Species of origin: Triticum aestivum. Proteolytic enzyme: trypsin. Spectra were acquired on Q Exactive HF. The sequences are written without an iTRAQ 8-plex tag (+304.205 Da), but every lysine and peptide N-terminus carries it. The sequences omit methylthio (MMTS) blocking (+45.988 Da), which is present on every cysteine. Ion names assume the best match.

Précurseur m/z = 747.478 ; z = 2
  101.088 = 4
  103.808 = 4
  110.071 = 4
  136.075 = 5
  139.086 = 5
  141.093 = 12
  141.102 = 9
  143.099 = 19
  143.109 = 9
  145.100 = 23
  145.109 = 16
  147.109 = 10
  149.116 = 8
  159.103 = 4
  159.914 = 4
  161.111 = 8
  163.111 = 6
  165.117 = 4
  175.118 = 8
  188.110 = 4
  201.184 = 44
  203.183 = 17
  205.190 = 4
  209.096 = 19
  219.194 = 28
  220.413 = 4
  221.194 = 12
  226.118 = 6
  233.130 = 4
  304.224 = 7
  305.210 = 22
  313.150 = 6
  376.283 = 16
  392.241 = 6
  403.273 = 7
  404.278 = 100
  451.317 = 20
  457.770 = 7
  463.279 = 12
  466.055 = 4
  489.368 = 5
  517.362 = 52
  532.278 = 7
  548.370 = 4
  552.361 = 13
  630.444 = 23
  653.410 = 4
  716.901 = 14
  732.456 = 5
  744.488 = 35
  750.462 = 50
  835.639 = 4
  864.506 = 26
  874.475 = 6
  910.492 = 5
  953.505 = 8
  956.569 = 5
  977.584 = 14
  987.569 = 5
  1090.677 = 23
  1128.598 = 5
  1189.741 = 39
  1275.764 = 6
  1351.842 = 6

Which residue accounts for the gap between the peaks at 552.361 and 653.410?
The gap equals 101.049 and corresponds to threonine (T), which has a residue mass of 101.048.

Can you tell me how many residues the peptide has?
8 residues.

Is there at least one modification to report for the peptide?
Modifications to report: none.

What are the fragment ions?
| m/z | ion |
|---|---|
| 451.317 | y1 +K |
| 552.361 | y2 +T |
| 653.410 | y3 +T |
| 750.462 | y4 +P |
| 864.506 | y5 +N |
| 977.584 | y6 +I |
| 1090.677 | y7 +I |
| 404.278 | b1 +V |
| 517.362 | b2 +I |
| 630.444 | b3 +I |
| 744.488 | b4 +N |
| 732.456 | y4-H2O |
| 376.283 | a1 |
| 489.368 | a2 |
| 313.150 | internal NPT |
| 305.210 | cleaved tag |

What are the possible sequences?
* VIINPTTK | firm

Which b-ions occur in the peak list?
b1, b2, b3 and b4.

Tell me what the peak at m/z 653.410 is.
The ion y3 accounts for m/z 653.410: the last 3 residues (TTK), charge 1+.

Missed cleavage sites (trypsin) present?
Zero missed sites.

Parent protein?
Oxygen-evolving enhancer protein 2, chloroplastic (PSBP, Q00434), residues 134 to 141 (other genes whose proteins hold it: 5).